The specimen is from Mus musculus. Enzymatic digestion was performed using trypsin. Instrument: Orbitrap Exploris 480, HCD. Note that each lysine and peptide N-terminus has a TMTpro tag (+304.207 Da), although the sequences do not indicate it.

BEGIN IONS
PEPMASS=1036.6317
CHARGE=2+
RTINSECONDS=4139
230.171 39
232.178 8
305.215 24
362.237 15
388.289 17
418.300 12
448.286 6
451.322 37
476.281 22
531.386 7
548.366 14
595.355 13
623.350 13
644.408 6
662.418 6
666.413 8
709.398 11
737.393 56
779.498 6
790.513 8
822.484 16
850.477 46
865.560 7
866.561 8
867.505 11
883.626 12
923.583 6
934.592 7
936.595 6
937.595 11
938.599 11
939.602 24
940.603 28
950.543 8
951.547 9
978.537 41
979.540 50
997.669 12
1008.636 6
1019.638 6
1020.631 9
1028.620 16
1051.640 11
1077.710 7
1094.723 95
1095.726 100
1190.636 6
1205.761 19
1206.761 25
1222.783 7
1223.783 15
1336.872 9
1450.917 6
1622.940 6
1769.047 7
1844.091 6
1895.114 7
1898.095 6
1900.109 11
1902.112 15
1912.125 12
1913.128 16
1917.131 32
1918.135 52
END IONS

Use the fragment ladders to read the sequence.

With m/z 1036.6317 and charge 2+, the precursor has a neutral mass of 2071.249 Da.

Beginning at water plus a proton (19.018), read the y ions from the C-terminus:
y1 451.322: +432.304 = K(+304.21)
y2 883.626: +432.304 = K(+304.21)
y3 997.669: +114.043 = N
y4 1094.723: +97.054 = P
y5 1222.783: +128.060 = Q
Last y ion to MH+: 849.47 = unidentified residues

The b ions, taken from the N-terminus, build up from a proton (1.007):
b1 362.237: +361.230 = G with the terminal +304.21
b2 476.281: +114.044 = N
b3 623.350: +147.069 = F
b4 737.393: +114.043 = N
b5 850.477: +113.084 = L/I
b6 978.537: +128.060 = Q

The assignment is GNFNIQPNKK, and calculation gives its mass as 2071.236 Da. The masses do not tell L from I, so that choice is not read from the ladders.

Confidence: almost certain, 99%
Peak labels: 1095.726 y4 isotope, 1094.723 y4, 737.393 b4, 979.540 b6 isotope, 850.477 b5, 978.537 b6, 451.322 y1, 1206.761 y5-NH3 isotope, 305.215 cleaved tag, 476.281 b2, 1205.761 y5-NH3, 822.484 a5, 362.237 b1, 595.355 a3, 623.350 b3, 997.669 y3, 883.626 y2, 709.398 a4, 951.547 a6 isotope, 950.543 a6, 1222.783 y5, 644.408 internal PNK, 448.286 a2